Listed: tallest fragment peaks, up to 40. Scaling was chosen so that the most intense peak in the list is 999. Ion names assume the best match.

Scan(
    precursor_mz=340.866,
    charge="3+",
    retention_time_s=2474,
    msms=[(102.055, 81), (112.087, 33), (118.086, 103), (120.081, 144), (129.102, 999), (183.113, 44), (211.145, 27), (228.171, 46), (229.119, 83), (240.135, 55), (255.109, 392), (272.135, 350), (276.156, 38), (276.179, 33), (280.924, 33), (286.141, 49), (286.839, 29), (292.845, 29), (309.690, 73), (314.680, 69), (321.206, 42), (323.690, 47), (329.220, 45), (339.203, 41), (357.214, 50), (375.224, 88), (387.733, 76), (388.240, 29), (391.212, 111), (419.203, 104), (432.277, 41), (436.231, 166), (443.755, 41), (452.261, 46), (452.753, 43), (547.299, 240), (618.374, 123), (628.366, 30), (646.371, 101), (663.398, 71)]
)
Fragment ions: 118.086 is y1 +V | 375.224 is y3 +KE | 272.135 is b2 +DR | 419.203 is b3 +F | 547.299 is b4 +K | 646.371 is b5 +V | 323.690 is b5²⁺ | 387.733 is b6²⁺ +K | 452.261 is b7²⁺ +E | 229.119 is y2-H2O | 357.214 is y3-H2O | 255.109 is b2-NH3 | 628.366 is b5-H2O | 314.680 is b5-H2O²⁺ | 391.212 is a3 | 618.374 is a5 | 228.171 is int. KV | 102.055 is imm(E) | 112.087 is imm(R-NH3) | 120.081 is imm(F)
First choice: DRFKVKEV
Confidence in the match: 0.99
Modifications: none; Formula: C46H77N13O13; Calculated mass: 1019.5764 Da; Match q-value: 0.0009; From protein: RING finger and CHY zinc finger domain-containing protein 1 (RCHY1, Q96PM5); Protein positions: 53-60; Species: Homo sapiens; Observed mass: 1019.576 Da

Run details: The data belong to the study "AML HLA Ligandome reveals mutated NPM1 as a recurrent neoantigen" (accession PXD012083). This sample is of Homo sapiens origin. Sample details: material: peripheral blood mononuclear cells; clinical group: acute myeloid leukemia; extract: HLA-bound peptides (immunoprecipitation). Protease: none. Fragmentation was done with HCD.